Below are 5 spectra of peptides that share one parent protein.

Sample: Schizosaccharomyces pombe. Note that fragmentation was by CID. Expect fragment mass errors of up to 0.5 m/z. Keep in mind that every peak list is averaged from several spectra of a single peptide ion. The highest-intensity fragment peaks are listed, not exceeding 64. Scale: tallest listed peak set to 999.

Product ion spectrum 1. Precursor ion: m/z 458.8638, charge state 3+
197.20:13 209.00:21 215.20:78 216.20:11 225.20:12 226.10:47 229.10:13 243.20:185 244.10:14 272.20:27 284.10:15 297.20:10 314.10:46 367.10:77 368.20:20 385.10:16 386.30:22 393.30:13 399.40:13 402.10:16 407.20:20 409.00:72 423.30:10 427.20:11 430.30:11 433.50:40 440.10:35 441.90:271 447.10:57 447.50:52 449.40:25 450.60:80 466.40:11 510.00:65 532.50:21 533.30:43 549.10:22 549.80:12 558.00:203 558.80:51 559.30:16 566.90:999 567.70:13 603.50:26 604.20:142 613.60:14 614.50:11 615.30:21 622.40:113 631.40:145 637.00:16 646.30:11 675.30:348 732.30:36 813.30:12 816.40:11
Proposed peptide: LENSDSNSEDHK
Reliability: 0.99
Assigned peaks:
mz,ion
215.20,a2
243.20,b2
409.00,y7^2+
558.00,y10-H2O^2+
566.90,y10^2+
615.30,y5
622.40,y11-H2O^2+
631.40,y11^2+

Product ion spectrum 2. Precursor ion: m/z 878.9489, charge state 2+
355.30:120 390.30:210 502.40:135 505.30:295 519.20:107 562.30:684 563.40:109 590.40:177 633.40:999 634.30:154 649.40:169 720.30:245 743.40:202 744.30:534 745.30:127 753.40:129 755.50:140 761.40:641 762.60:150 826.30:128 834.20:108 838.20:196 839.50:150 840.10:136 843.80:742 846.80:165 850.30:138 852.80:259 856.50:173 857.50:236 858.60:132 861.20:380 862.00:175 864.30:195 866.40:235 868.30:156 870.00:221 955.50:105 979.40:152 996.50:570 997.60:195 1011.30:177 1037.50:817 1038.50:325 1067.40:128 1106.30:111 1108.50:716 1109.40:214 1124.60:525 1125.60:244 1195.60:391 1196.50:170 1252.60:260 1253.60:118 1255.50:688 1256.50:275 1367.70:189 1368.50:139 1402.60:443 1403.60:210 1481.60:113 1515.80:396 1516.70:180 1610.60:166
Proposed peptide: LQLFFAYLQAGDNEK
Reliability: 0.99
Assigned peaks:
mz,ion
355.30,b3
390.30,y3
502.40,b4
505.30,y4
519.20,y9^2+
562.30,y5
563.40,y5 isotope
633.40,y6
634.30,y6 isotope
649.40,b5
720.30,b6
743.40,y7-H2O
761.40,y7
762.60,y7 isotope
866.40,b7-NH3
870.00,p-H2O^2+
979.40,b8-NH3
996.50,b8
997.60,b8 isotope
1037.50,y9
1038.50,y9 isotope
1108.50,y10
1109.40,y10 isotope
1124.60,b9
1125.60,b9 isotope
1195.60,b10
1196.50,b10 isotope
1252.60,b11
1253.60,b11 isotope
1255.50,y11
1256.50,y11 isotope
1367.70,b12
1368.50,b12 isotope
1402.60,y12
1403.60,y12 isotope
1481.60,b13
1515.80,y13
1516.70,y13 isotope
1610.60,b14

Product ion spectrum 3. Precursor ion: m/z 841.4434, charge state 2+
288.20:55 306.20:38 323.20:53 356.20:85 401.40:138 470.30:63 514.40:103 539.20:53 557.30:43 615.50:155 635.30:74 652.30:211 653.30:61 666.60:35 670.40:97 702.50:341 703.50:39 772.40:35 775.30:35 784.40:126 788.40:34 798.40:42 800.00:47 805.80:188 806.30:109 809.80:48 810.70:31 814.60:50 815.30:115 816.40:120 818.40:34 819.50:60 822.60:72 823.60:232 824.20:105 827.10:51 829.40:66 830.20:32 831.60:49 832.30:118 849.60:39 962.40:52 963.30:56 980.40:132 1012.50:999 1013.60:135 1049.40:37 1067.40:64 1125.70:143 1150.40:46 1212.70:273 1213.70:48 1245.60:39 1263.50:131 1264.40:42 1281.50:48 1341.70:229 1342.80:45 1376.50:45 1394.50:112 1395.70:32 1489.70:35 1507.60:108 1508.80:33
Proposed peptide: NPEESIYFSTILLR
Reliability: 0.99
Assigned peaks:
mz,ion
288.20,y2
323.20,b3-H2O
401.40,y3
470.30,b4
514.40,y4
539.20,b5-H2O
557.30,b5
615.50,y5
652.30,b6-H2O
670.40,b6
702.50,y6
703.50,y6 isotope
784.40,y13^2+
815.30,b7-H2O
816.40,b7-NH3
831.60,y7-H2O
832.30,p-H2O^2+
849.60,y7
962.40,b8-H2O
963.30,b8-NH3
980.40,b8
1012.50,y8
1013.60,y8 isotope
1049.40,b9-H2O
1067.40,b9
1125.70,y9
1150.40,b10-H2O
1212.70,y10
1213.70,y10 isotope
1263.50,b11-H2O
1264.40,b11-H2O isotope
1281.50,b11
1341.70,y11
1342.80,y11 isotope
1394.50,b12
1395.70,b12 isotope
1489.70,b13-H2O
1507.60,b13

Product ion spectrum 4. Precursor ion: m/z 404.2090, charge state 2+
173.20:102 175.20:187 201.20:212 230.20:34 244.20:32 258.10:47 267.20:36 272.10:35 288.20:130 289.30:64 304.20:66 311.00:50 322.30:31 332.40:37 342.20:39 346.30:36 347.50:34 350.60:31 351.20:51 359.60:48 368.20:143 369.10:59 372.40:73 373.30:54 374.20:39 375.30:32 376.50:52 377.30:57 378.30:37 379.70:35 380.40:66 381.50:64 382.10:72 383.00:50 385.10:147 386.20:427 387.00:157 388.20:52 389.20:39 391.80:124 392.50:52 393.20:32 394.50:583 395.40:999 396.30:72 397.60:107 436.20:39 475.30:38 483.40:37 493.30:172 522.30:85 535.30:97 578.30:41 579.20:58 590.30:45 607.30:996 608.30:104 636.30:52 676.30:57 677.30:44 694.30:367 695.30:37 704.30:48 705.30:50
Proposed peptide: ISNGNFR
Reliability: 0.99
Assigned peaks:
mz,ion
173.20,a2
175.20,y1
201.20,b2
322.30,y2
395.40,p-H2O^2+
436.20,y3
493.30,y4
590.30,y5-NH3
607.30,y5
608.30,y5 isotope
694.30,y6
695.30,y6 isotope

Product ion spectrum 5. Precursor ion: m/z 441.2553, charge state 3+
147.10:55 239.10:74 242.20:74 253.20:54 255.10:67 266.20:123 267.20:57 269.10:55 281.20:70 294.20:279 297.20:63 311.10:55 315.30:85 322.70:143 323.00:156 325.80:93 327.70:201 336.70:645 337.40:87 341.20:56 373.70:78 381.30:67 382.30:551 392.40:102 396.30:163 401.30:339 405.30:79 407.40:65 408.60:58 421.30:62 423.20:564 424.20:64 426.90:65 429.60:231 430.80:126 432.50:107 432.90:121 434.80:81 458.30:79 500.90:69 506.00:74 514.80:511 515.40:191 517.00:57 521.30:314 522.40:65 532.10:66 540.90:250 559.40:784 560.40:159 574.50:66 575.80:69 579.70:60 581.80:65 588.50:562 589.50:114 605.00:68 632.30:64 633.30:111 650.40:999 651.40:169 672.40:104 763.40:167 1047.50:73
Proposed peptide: KLPGYLENLFK
Reliability: 0.99
Assigned peaks:
mz,ion
147.10,y1
242.20,b2
294.20,y2
325.80,y5^2+
327.70,b6-H2O^2+
336.70,b6^2+
382.30,y6^2+
392.40,b7-H2O^2+
396.30,b4
401.30,b7^2+
407.40,y3
458.30,b8^2+
514.80,b9^2+
521.30,y4
522.40,y4 isotope
540.90,y9^2+
559.40,b5
560.40,b5 isotope
588.50,b10^2+
633.30,y5-NH3
650.40,y5
651.40,y5 isotope
672.40,b6
763.40,y6

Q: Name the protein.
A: Signal recognition particle subunit srp72 (srp72, O59787).

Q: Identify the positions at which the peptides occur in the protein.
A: LENSDSNSEDHK (170-181), LQLFFAYLQAGDNEK (189-203), NPEESIYFSTILLR (287-300), KLPGYLENLFK (311-321), ISNGNFR (338-344).

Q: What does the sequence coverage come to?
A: 11% of the sequence (59 out of 561 residues).